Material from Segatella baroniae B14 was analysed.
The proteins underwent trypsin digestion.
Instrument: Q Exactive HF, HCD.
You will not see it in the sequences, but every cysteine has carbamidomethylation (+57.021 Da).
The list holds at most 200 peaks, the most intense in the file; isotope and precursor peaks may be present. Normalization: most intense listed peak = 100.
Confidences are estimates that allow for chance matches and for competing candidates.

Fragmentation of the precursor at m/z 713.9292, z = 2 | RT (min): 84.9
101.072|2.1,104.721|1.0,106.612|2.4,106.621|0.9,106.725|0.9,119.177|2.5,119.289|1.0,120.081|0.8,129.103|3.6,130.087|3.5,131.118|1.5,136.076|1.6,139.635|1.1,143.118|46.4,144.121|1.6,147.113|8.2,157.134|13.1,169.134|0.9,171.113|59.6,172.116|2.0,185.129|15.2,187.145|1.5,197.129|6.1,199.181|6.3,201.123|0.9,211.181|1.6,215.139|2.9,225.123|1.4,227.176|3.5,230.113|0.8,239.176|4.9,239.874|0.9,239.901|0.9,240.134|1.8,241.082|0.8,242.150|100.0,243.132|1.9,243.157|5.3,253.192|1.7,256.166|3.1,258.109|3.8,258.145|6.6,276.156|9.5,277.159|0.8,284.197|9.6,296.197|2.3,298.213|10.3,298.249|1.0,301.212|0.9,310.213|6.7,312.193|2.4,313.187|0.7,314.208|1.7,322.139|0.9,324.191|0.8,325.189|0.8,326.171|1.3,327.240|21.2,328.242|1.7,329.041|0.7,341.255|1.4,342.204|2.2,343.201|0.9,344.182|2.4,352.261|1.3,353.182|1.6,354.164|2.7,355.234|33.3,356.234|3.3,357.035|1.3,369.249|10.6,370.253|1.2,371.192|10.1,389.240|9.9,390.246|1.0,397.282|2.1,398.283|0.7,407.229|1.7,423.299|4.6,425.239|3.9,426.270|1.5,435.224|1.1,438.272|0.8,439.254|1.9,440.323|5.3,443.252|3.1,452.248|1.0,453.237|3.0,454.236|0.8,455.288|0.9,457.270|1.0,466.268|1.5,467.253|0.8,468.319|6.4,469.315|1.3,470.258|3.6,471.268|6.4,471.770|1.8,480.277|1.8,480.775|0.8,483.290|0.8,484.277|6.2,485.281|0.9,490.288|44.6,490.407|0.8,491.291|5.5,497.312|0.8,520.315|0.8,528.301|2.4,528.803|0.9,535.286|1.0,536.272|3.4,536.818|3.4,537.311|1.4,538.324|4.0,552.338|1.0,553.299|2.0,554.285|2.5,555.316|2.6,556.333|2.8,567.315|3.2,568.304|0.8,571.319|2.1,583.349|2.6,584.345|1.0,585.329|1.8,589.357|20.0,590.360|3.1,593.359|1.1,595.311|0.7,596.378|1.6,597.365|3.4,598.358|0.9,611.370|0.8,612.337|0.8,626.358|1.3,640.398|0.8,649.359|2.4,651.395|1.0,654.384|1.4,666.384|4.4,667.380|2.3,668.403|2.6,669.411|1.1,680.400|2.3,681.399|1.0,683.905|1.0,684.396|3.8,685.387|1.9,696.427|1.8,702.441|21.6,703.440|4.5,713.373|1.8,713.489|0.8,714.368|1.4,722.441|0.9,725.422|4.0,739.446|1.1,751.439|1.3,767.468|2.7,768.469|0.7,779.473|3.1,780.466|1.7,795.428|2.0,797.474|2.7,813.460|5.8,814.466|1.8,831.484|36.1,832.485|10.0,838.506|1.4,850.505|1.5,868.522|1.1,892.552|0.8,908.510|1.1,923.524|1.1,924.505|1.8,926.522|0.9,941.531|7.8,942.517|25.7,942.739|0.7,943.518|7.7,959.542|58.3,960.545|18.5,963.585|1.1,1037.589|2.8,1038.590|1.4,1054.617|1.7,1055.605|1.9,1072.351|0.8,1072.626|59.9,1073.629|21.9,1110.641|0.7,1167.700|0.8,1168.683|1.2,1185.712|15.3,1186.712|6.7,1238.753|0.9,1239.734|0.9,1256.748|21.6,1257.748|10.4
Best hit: AVALLQELVTLEK [firm]
Modified residues: none | Formula: C65H115N15O20 | Bond coverage: 11 of 12 | Source protein: Outer membrane assembly lipoprotein YfiO (yfiO, D8DYB0) | Neutral mass: 1425.844 Da | Order not shown by the fragments: A1-V2
Explained peaks:
Imm-Q: 101.072
y1-H2O+: 129.103
y1-NH3+: 130.087
a2+: 143.118
a2+ isotope: 144.121
y1+: 147.113
int AL-CO: 157.134
b2+: 171.113
b2+ isotope: 172.116
int AL: 185.129
int TL-CO: 187.145
int TL-H2O: 197.129
int LL-CO: 199.181
int VT: 201.123
int TL: 215.139
int EL-H2O: 225.123
int LL: 227.176
int QE-CO: 230.113
b3+: 242.150
int EL: 243.132
int QE: 258.109
y2-H2O+: 258.145
y2+: 276.156
y2+ isotope: 277.159
int VAL: 284.197
int LVT-H2O: 296.197
int ALL: 298.213
int LVT: 314.208
int ELV-H2O: 324.191
int TLE-H2O: 326.171
a4+: 327.240
a4+ isotope: 328.242
int ELV: 342.204
int TLE: 344.182
int LQE-H2O: 353.182
b4+: 355.234
b4+ isotope: 356.234
int LQE: 371.192
y3+: 389.240
y3+ isotope: 390.246
int VALL: 397.282
int VALL isotope: 398.283
int ALLQ: 426.270
a5+: 440.323
int ELVT: 443.252
b5+: 468.319
int QELV: 470.258
y8-H2O++: 471.268
y8-H2O++ isotope: 471.770
y8++: 480.277
y8++ isotope: 480.775
int LLQE: 484.277
int LLQE isotope: 485.281
y4+: 490.288
y4+ isotope: 491.291
y9-NH3++: 528.301
y9-NH3++ isotope: 528.803
y9++: 536.818
y5+: 589.357
y5+ isotope: 590.360
y10++: 593.359
b6+: 596.378
y6+: 702.441
y6+ isotope: 703.440
b7+: 725.422
y7+: 831.484
y7+ isotope: 832.485
b8+: 838.506
y8-H2O+: 941.531
y8-NH3+: 942.517
y8-NH3+ isotope: 943.518
y8+: 959.542
y8+ isotope: 960.545
y9-H2O+: 1054.617
y9-NH3+: 1055.605
y9+: 1072.626
y9+ isotope: 1073.629
y10-H2O+: 1167.700
y10-NH3+: 1168.683
y10+: 1185.712
y10+ isotope: 1186.712
y11+: 1256.748
y11+ isotope: 1257.748